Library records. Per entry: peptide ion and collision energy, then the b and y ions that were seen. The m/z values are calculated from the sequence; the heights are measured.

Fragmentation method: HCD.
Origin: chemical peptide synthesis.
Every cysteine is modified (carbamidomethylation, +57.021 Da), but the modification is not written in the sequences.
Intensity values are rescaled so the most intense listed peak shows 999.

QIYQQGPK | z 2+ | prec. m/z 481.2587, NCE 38
147.113 (657) y1
244.166 (456) y2
301.187 (596) y3
429.246 (362) y4
557.304 (242) y5
720.367 (999) y6
815.405 (237) b7

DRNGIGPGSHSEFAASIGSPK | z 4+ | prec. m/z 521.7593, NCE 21
147.113 (64) y1
244.166 (111) y2
251.155 (111) y5++
294.671 (190) y6++
330.190 (115) y7++
331.198 (30) y3
388.219 (720) y4
443.200 (150) b4
475.888 (105) b14+++
491.244 (205) y15+++
499.567 (54) b15+++
501.303 (235) y5
510.251 (308) y16+++
556.284 (323) b5
588.335 (544) y6
604.276 (163) b12++
613.305 (183) b6
659.372 (262) y7
677.810 (630) b13++
713.329 (999) b14++
736.362 (257) y15++
748.847 (549) b15++
764.873 (507) y16++
792.363 (362) b16++

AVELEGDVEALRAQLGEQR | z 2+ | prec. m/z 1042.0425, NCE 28
171.113 (25) b2
175.119 (109) y1
300.155 (43) b3
303.178 (390) y2
489.242 (32) y4
571.325 (161) y10++
685.381 (999) y12++
730.384 (31) y6
771.405 (315) y14++
801.421 (92) y7
835.926 (38) y15++
892.469 (212) y16++
1006.524 (32) y18++
1141.644 (42) y10
1282.664 (45) b12

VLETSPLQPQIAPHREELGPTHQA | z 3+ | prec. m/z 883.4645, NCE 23
213.160 (445) b2
218.114 (21) y2
342.202 (163) b3
355.172 (35) y3
443.250 (74) b4
530.282 (91) b5
553.273 (21) y5
569.286 (7) y10++
610.294 (48) y6
627.335 (8) b6
637.815 (4) y11++
686.342 (69) y12++
721.860 (80) y13++
723.378 (25) y7
740.419 (9) b7
778.402 (16) y14++
842.432 (11) y15++
852.421 (9) y8
868.477 (54) b8
890.958 (633) y16++
898.986 (3) b16++
954.987 (58) y17++
963.508 (4) b17++
981.464 (6) y9
1011.529 (43) y18++
1020.050 (5) b18++
1060.056 (999) y19++
1097.087 (6) b20++
1103.572 (300) y20++
1137.565 (9) y10
1147.611 (5) b21++
1154.096 (328) y21++
1206.673 (6) b11
1216.140 (11) b22++
1218.617 (346) y22++
1275.159 (19) y23++
1277.710 (5) b12
1371.676 (27) y12
1442.714 (13) y13
1780.909 (18) y16

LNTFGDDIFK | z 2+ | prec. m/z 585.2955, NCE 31
147.113 (145) y1
228.134 (663) b2
294.181 (324) y2
329.182 (172) b3
407.265 (130) y3
421.208 (84) y7++
471.732 (21) y8++
522.292 (169) y4
533.272 (25) b5
637.319 (100) y5
694.341 (999) y6
763.326 (14) b7
841.409 (706) y7
942.457 (948) y8
1056.500 (279) y9

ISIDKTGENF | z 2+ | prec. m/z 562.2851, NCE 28
166.086 (287) y1
201.123 (817) b2
280.129 (128) y2
314.207 (15) b3
409.172 (8) y3
422.724 (11) b8++
429.234 (61) b4
462.227 (170) y8++
479.746 (55) b9++
505.743 (21) y9++
557.329 (28) b5
567.241 (80) y5
658.377 (36) b6
695.336 (158) y6
715.398 (16) b7
810.363 (664) y7
844.441 (118) b8
923.447 (964) y8
958.484 (95) b9
1010.479 (999) y9

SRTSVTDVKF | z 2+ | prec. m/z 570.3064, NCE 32
166.086 (21) y1
244.140 (10) b2
266.148 (2) b5++
294.181 (152) y2
316.672 (5) b6++
345.188 (3) b3
374.185 (17) b7++
393.250 (70) y3
423.719 (3) b8++
432.220 (8) b4
487.767 (6) b9++
508.277 (4) y4
531.289 (41) b5
609.324 (6) y5
632.336 (27) b6
747.363 (999) b7
795.425 (2) y7
846.432 (342) b8
896.472 (5) y8
974.527 (20) b9

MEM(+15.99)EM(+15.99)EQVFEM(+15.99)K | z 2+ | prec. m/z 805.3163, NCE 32
147.113 (238) y1
261.090 (444) b2
294.148 (823) y2
408.126 (281) b3
423.191 (353) y3
537.168 (150) b4
570.259 (999) y4
669.328 (320) y5
675.275 (33) y10++
684.204 (109) b5
797.386 (149) y6
813.246 (69) b6
926.429 (297) y7
941.305 (113) b7
1040.373 (109) b8
1073.464 (182) y8
1202.507 (148) y9
1349.542 (71) y10

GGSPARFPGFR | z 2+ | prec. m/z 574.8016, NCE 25
115.050 (17) b2
175.119 (999) y1
202.082 (186) b3
322.187 (33) y2
370.172 (69) b5
379.209 (32) y3
390.219 (37) y6++
474.264 (240) y8++
476.262 (475) y4
487.746 (86) b10++
517.780 (107) y9++
526.273 (233) b6
623.330 (417) y5
673.342 (366) b7
827.416 (78) b9
947.521 (545) y8
974.484 (717) b10

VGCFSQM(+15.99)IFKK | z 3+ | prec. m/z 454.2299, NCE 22
147.113 (21) y1
157.097 (86) b2
268.184 (1) y4++
275.208 (12) y2
317.128 (33) b3
341.701 (6) y5++
405.731 (7) y6++
422.276 (24) y3
449.247 (49) y7++
464.196 (6) b4
522.781 (141) y8++
535.360 (18) y4
551.228 (2) b5
602.796 (346) y9++
631.307 (999) y10++
679.287 (5) b6
682.396 (17) y5
810.454 (8) y6
826.322 (4) b7
897.486 (19) y7
939.406 (1) b8
1044.555 (11) y8
1086.475 (1) b9

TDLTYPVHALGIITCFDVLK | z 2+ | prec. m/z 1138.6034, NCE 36
147.113 (494) y1
217.082 (999) b2
260.197 (518) y2
330.166 (676) b3
359.265 (351) y3
431.214 (624) b4
781.391 (300) y6
882.439 (294) y7
927.457 (418) b8
998.494 (307) b9
1165.629 (550) y10
1168.600 (404) b11
1278.713 (470) y11
1281.684 (429) b12

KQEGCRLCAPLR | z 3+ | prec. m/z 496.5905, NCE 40
175.119 (647) y1
257.161 (52) b2
288.203 (46) y2
385.256 (235) y3
456.293 (176) y4
516.739 (35) b8++
551.784 (557) y9++
616.305 (905) y10++
680.335 (999) y11++
729.408 (219) y6

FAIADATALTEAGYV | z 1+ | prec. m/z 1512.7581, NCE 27
518.261 (210) b5
690.346 (357) b7
761.383 (999) b8
874.467 (537) b9
975.515 (285) b10